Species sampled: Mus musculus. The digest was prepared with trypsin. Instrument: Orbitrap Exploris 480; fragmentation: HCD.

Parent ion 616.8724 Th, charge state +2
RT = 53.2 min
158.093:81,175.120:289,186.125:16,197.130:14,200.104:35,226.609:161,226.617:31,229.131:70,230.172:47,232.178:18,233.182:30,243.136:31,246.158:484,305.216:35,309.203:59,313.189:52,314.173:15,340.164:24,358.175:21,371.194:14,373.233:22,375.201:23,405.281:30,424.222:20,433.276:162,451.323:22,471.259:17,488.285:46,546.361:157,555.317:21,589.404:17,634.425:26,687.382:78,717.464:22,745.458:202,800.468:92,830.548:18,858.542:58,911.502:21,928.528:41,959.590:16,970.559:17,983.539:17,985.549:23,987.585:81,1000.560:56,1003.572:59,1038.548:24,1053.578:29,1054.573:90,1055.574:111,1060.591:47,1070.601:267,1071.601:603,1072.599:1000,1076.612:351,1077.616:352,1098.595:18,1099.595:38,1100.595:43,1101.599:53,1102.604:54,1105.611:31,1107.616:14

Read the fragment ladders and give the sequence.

For the precursor at m/z 616.8724 in charge state 2+, the neutral mass is 1231.730 Da.

y series | from C-terminus | start H2O + H+ (19.018):
y1 175.120: +156.102 = R
y2 246.158: +71.038 = A
y3 375.201: +129.043 = E
y4 488.285: +113.084 = L/I
y6 687.382: +199.097 = a gap that fits A + Q (order open)
y7 800.468: +113.086 = L/I
Remainder from the last y ion to MH+: 432.27 = Q with the terminal +304.21

b ladder from the N-terminus, baseline proton = 1.007:
b1 433.276: +432.269 = Q with the terminal +304.21
b2 546.361: +113.085 = L/I
b4 745.458: +199.097 = a gap that fits A + Q (order open)
b5 858.542: +113.084 = L/I
b6 987.585: +129.043 = E
Beyond the last b ion, up to the whole peptide (MH+, less water): 227.14 = a gap that fits A + R, or L/I + N, or Q + V (order open)

Reading, N- to C-terminus: (tmtpro)-QL[199.097]LEAR (unresolved stretches are given as masses). Each L may be isoleucine.

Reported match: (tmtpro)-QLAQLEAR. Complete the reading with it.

Gap 199.097 -> AQ (199.096)
Whole peptide: calculated 1231.721 Da, measured 1231.730.

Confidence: 0.99
Assignments: 158.093 = y1-NH3, 175.120 = y1, 229.131 = y2-NH3, 246.158 = y2, 305.216 = cleaved tag, 313.189 = int. LAQ, 314.173 = int. LEA, 358.175 = y3-NH3, 371.194 = int. QLE, 375.201 = y3, 405.281 = a1, 433.276 = b1, 471.259 = y4-NH3, 488.285 = y4, 546.361 = b2, 589.404 = a3, 687.382 = y6, 717.464 = a4, 745.458 = b4, 800.468 = y7, 830.548 = a5, 858.542 = b5, 959.590 = a6, 970.559 = b6-NH3, 987.585 = b6